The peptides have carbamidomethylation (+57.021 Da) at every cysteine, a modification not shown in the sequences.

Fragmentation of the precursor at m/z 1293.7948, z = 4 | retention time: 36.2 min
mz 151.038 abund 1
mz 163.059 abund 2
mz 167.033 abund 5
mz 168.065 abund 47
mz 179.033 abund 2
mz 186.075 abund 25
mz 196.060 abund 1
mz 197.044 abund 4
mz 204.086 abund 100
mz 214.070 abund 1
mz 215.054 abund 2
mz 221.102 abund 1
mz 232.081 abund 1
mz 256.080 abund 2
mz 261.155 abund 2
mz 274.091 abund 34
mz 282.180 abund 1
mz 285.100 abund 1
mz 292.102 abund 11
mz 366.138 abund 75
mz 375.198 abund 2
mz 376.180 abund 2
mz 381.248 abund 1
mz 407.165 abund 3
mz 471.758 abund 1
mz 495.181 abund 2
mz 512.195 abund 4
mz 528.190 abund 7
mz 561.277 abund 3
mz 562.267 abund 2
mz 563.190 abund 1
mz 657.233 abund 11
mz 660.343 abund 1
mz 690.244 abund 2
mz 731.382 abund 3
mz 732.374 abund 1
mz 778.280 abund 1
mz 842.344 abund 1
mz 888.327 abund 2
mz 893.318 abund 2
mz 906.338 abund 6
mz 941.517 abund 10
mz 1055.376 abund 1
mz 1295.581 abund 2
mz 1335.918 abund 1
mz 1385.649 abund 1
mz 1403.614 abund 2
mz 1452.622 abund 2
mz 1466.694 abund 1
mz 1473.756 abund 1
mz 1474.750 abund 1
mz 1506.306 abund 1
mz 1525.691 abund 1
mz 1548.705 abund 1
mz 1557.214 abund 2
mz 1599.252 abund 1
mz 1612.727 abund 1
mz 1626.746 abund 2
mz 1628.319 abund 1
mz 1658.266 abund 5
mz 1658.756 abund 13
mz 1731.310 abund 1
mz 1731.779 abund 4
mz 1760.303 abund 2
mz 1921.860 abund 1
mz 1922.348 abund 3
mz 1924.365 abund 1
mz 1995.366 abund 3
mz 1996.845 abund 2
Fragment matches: none made
Suggested sequence: none found
Precursor neutral mass: 5171.150 Da

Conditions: Proteolytic enzyme: trypsin. Fragment ions were generated by HCD.